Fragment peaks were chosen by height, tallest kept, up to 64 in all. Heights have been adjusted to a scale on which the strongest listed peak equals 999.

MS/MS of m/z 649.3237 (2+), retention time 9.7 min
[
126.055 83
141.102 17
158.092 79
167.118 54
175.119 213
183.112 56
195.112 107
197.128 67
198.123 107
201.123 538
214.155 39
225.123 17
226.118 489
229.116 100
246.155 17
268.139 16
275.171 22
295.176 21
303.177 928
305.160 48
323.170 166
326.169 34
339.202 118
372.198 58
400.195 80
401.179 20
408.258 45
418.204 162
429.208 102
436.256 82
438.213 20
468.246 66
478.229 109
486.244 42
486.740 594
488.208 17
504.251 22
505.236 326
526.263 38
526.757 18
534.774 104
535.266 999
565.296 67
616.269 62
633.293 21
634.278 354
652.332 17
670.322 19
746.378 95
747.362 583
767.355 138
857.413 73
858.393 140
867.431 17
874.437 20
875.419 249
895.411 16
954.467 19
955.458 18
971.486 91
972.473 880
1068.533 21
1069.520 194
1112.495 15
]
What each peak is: y10++ at 535.266, y3 at 303.177, y9 at 972.473, y9++ at 486.740, y7 at 747.362, a2 at 201.123, int. PQ at 226.118, y6 at 634.278, y5 at 505.236, y8 at 875.419, y1 at 175.119, y10 at 1069.520, int. PPQ at 323.170, y4 at 418.204, y8-NH3 at 858.393, int. PQL at 339.202, y9-NH3++ at 478.229, int. PP at 195.112, int. PQ-CO at 198.123, y8-H2O++ at 429.208, b2 at 229.116, int. LPPQ at 436.256, y4-H2O at 400.195, y1-NH3 at 158.092, y8-H2O at 857.413, int. PPQLE at 565.296, int. PQLE at 468.246, y6-H2O at 616.269, int. PP-CO at 167.118, y10-H2O++ at 526.263, b3 at 326.169, y8++ at 438.213, y4-NH3 at 401.179, y9-H2O at 954.467, y10-NH3++ at 526.757, y5-NH3 at 488.208, int. PPQLES at 652.332, y2 at 246.155
Best hit: DLPPQLESN(deam)GAR - confident, 99%
Chemical formula: C54H88N16O21 | Theoretical neutral mass: 1296.6310 Da | Precursor mass error: +1.4 ppm | Share of listed intensity explained: 88% | Bond coverage: 10 of 11 | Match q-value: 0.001 | Neutral mass: 1296.633 Da | Residues whose order the peaks leave open: D1-L2

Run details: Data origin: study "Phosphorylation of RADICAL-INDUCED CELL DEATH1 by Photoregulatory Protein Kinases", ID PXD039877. This sample is of Arabidopsis thaliana origin. Sample conditions: material: recombinant GST-RCD1 protein; treatment: in vitro kinase assay with GST-PPK3; extract: TiO2 phosphopeptide enrichment. Protein cleavage by trypsin. Fragment spectra were generated by HCD and measured on Q Exactive HF.